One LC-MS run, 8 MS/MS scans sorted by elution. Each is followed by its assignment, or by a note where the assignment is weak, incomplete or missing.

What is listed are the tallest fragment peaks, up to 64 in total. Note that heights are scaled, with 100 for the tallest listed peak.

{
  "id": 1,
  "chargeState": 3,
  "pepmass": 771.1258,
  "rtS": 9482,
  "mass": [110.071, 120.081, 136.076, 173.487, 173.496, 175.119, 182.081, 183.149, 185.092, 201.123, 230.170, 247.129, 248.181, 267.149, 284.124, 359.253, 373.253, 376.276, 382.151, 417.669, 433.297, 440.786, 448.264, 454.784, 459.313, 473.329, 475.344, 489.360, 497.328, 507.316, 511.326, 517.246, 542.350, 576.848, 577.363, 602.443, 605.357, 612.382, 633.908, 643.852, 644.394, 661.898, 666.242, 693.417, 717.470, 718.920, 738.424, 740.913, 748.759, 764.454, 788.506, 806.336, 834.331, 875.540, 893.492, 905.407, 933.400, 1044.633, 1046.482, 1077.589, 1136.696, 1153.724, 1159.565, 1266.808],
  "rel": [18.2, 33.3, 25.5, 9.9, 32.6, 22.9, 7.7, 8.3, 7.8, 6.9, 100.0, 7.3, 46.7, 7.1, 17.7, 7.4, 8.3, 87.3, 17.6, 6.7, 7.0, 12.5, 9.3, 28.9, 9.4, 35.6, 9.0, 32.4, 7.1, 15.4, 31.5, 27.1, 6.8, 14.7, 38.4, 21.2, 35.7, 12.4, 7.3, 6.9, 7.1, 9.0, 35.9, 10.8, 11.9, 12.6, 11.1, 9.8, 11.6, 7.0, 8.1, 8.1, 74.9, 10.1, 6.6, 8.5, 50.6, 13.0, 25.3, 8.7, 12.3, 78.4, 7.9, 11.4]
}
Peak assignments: y1 +K(+229.16) 376.28, y2 +L 489.36, y3 +L 602.44, y4 +D 717.47, y5 +A 788.51, y6 +S 875.54, b3^2 +(+229.16)-K(+229.16)SA 373.25, b4^2 +Y 454.78, b5^2 +L 511.33, b6^2 +M 576.85, b7^2 +G 605.36, b8^2 +L 661.90, b9^2 +N 718.92, y1-17 359.25, Y immonium 136.08, whole tag 230.17
Matches:
1) (+229.16)-K(+229.16)SAYLMGLNSADLLK(+229.16)	high, 99%
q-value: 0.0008

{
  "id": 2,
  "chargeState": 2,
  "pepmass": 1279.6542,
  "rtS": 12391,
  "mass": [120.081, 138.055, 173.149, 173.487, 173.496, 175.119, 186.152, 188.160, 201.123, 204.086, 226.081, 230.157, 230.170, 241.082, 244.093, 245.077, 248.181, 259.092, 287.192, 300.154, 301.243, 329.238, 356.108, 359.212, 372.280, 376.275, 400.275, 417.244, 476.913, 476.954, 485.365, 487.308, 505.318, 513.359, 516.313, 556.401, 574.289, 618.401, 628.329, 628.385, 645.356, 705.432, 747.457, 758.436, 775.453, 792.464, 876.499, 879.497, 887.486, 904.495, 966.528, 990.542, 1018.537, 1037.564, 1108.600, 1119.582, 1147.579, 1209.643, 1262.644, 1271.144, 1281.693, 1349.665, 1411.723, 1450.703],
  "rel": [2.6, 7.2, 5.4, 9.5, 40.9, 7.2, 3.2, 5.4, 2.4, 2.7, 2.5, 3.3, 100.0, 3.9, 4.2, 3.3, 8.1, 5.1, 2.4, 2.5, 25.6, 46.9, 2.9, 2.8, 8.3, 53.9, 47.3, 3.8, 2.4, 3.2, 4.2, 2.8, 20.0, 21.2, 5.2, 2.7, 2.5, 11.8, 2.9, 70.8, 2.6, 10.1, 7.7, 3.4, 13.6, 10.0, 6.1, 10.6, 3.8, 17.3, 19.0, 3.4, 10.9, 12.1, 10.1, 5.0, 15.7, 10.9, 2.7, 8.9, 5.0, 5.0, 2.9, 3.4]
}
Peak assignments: y1 +K(+229.16) 376.28, y2 +E 505.32, y3 +L 618.40, y4 +S 705.43, y5 +S 792.46, y6 +S 879.50, y7 +S 966.53, y8 +A 1037.56, y9 +A 1108.60, y10 +T 1209.64, y12 +MA 1411.72, b1 +(+229.16)-V 329.24, b2 +A 400.28, b3 +L 513.36, b4 +D 628.39, b5 +F 775.45, b6 +E 904.50, b7 +N 1018.54, b8 +E 1147.58, b10 +MA 1349.67, b11 +T 1450.70, y2-18 487.31, a1 301.24, a2 372.28, a3 485.37, a5 747.46, a6 876.50, a7 990.54, a8 1119.58, prec-17^2 1271.14, internal SL 201.12, internal EN-18 226.08, internal EN 244.09, internal ALD 300.15, F immonium 120.08, whole tag 230.17
Matches:
1) (+229.16)-VALDFENEMATAASSSSLEK(+229.16)	high, 99%
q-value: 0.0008

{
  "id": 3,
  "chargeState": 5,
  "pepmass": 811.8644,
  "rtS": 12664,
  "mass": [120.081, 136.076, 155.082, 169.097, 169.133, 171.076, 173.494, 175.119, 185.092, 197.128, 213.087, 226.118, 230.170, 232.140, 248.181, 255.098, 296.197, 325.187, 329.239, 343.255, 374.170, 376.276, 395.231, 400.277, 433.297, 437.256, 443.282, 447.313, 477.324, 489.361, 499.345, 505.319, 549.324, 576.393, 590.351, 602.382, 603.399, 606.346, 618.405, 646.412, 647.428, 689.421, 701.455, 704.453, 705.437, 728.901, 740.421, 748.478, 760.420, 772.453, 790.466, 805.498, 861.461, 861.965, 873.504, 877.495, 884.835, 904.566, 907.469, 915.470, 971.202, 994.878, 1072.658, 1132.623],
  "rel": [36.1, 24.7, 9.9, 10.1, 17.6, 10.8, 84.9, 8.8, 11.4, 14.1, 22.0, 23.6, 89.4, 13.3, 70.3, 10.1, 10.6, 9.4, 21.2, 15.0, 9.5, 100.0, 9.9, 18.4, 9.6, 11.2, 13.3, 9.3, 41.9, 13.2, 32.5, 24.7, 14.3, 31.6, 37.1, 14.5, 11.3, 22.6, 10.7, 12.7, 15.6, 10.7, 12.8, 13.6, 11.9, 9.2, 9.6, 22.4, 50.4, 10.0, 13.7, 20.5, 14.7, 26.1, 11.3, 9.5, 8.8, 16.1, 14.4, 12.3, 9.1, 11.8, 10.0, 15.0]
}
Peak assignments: y1 +K(+229.16) 376.28, y2 +T 477.32, y3 +V 576.39, y4 +A 647.43, y5 +T 748.48, y8 +PQV 1072.66, b3 +(+229.16)-YGV 549.32, b4 +G 606.35, b6 +PG 760.42, b7 +I 873.50, b10 +TSA 1132.62, internal PVV 296.20, internal PQV 325.19, internal PFK(+229.16)V 701.46, F immonium 120.08, Y immonium 136.08, whole tag 230.17
Matches:
1) (+229.16)-YGVGPGITSAPVVANYPFK(+229.16)VPGPPGTPQVTAVTK(+229.16) selected as M+1	fairly high, 85%
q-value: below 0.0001

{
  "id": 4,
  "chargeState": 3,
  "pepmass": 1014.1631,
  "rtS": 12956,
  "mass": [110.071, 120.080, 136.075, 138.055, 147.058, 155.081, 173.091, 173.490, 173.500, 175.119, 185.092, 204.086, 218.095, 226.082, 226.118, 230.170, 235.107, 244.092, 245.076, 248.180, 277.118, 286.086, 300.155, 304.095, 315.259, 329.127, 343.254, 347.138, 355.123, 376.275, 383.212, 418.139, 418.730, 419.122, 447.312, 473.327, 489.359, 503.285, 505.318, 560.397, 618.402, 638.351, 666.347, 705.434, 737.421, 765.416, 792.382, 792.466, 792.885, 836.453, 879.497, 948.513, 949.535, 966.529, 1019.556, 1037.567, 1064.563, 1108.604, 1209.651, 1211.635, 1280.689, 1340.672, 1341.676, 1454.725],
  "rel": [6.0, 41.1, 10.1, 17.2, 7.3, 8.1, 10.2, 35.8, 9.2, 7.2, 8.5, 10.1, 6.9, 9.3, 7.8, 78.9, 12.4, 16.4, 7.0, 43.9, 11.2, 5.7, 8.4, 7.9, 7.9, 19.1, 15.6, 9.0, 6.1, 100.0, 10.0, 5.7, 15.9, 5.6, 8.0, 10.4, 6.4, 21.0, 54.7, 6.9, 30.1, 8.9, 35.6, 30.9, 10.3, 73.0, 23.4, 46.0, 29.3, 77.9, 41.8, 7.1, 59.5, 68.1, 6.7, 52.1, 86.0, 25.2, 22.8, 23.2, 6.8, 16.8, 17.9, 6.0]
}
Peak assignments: y1 +K(+229.16) 376.28, y3 +VE(+14.02) 618.40, y4 +S 705.43, y5 +S 792.47, y6 +S 879.50, y20^3 792.38, b1 +(+229.16)-L 343.25, b2 +C(+57.02) 503.29, b3 +Y 666.35, b4 +V 765.42, b5 +A 836.45, b6 +L 949.54, b7 +D 1064.56, b8 +F 1211.64, b9 +E 1340.67, b10 +N 1454.73, a1 315.26, a3 638.35, a4 737.42, internal EN-18 226.08, internal EN 244.09, internal FE 277.12, internal ALD 300.16, F immonium 120.08, Y immonium 136.08, whole tag 230.17, b9 isotope 1341.68
Matches:
1) (+229.16)-LC(+57.02)YVALDFENEMSM(+15.99)AAASSSVE(+14.02)K(+229.16)	very low, 25%
2) (+229.16)-LC(+57.02)YVALDFENEM(+15.99)SMAAASSSVE(+14.02)K(+229.16)	very low, 15%
Positional isomers that this scan does not fully resolve.

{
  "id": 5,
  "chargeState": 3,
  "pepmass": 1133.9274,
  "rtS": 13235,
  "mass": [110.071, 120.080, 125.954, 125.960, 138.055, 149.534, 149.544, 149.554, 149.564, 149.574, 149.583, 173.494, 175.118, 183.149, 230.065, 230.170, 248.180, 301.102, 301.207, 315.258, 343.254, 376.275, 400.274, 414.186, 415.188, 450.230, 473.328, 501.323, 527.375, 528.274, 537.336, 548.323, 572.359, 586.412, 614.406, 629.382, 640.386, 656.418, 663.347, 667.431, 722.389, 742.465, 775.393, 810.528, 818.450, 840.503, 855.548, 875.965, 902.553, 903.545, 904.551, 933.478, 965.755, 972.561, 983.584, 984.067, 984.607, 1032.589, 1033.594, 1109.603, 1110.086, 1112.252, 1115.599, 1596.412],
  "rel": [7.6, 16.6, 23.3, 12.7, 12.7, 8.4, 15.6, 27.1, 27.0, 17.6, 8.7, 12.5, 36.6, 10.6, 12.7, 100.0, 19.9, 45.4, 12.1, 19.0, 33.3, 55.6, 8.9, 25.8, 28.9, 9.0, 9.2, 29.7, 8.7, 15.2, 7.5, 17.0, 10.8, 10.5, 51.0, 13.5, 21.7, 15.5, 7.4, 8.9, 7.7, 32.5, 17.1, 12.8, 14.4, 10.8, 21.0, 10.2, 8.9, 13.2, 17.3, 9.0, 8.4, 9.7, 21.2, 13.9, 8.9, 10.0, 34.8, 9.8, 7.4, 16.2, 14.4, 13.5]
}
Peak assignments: y1 +K(+229.16) 376.28, y3 +GD 548.32, y4 +D 663.35, y10^2 818.45, y11^2 +D 875.97, y12^2 +D 933.48, b1 +(+229.16)-I 343.25, b4-64 667.43, a1 315.26, prec-64^3 1112.25, whole tag 230.17
Matches:
1) (+229.16)-IM(+15.99)LQATGETITEDDIEELMK(+229.16)DGDK(+229.16) selected as M+1	medium, 75%

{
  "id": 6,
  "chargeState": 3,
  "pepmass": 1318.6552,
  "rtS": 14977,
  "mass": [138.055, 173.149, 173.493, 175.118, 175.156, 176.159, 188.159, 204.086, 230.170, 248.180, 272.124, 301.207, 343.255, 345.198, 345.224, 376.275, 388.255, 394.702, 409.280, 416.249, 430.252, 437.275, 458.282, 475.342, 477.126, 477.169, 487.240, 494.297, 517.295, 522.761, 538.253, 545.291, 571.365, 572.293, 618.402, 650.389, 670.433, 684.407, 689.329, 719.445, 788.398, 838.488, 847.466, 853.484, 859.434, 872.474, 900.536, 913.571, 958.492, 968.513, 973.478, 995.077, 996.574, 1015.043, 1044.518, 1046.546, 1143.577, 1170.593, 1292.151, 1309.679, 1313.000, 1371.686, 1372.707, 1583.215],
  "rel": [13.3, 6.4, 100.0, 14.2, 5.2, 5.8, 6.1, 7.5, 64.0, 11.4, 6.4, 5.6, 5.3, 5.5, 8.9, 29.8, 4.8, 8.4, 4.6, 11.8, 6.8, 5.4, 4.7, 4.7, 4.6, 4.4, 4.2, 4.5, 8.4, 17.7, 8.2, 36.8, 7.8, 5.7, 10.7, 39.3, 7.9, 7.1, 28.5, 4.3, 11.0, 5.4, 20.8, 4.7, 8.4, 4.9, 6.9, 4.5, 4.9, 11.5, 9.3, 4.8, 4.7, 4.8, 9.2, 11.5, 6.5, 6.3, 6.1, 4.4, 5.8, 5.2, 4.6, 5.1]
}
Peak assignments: -
Matches: no peptide assigned

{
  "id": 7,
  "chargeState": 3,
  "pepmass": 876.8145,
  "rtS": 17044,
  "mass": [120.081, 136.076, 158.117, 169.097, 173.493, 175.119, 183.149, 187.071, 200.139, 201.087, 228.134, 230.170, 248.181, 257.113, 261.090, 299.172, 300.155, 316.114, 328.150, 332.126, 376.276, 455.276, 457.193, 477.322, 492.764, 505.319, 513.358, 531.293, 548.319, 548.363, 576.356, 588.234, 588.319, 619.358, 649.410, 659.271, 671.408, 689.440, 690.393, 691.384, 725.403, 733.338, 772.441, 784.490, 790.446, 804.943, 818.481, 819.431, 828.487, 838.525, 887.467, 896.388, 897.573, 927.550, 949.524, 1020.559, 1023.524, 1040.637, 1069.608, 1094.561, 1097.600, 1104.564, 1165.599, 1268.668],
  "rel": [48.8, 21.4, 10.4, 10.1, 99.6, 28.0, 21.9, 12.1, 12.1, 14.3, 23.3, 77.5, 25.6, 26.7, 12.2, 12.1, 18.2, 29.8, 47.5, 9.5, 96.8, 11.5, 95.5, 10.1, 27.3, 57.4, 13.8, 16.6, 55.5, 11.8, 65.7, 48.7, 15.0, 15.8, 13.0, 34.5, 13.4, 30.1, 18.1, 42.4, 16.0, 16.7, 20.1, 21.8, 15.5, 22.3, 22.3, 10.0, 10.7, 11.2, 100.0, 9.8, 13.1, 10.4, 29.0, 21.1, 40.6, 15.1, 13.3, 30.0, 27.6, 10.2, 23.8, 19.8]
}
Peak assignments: y1 +K(+229.16) 376.28, y2 +E 505.32, y3 +A 576.36, y4 +I 689.44, y5 +E 818.48, y6 +M 949.52, y7 +A 1020.56, b4 772.44, b5 +D 887.47, b6^2 +P 492.76, b7 +I 1097.60, b9 +GN 1268.67, b10^2 +I 691.38, b12^2 +NL 804.94, a7 1069.61, internal NLA 299.17, internal AME 332.13, whole tag 230.17
Matches:
1) (+229.16)-LNK(+72.02)DDPIGNINLAMEIAEK(+229.16)	medium, 75%

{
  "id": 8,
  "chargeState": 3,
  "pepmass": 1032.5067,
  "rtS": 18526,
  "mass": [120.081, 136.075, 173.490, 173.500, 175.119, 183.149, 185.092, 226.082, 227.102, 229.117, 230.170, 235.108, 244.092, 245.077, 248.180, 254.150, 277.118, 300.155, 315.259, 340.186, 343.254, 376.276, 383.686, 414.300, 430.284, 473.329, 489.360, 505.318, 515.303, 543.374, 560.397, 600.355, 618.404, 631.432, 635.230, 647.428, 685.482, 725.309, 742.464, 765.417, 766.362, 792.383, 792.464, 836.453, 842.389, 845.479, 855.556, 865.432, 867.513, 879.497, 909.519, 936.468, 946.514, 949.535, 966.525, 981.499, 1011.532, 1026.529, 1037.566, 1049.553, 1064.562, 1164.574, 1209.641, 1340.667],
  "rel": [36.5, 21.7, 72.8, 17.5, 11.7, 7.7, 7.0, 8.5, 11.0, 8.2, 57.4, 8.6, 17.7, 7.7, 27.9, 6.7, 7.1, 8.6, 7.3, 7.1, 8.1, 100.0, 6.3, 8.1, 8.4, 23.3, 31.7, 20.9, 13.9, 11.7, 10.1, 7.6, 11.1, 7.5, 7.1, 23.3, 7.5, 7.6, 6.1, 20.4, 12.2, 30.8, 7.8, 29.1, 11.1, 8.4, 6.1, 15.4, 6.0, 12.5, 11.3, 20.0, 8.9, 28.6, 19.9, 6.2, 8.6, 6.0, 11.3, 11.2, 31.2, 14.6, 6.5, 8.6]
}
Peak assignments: y5 792.46, y6 +S 879.50, y7 +S 966.53, b1 +(+229.16)-L 343.25, b4 +C(+57.02)YV 765.42, b5 +A 836.45, b6 +L 949.54, b7 +D 1064.56, b9 +FE 1340.67, a1 315.26, internal ALD 300.16, F immonium 120.08, Y immonium 136.08, whole tag 230.17
Matches:
1) (+229.16)-LC(+57.02)YVALDFEQEMATAASSSSLEK(+229.16)S	fairly high, 90%
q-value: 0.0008

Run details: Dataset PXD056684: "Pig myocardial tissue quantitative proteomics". The analysed material came from Sus scrofa domesticus. Conditions of this sample: strain: Large White; material: myocardial tissue. The proteins underwent trypsin digestion. Fragmentation by HCD; spectra measured on Orbitrap Fusion.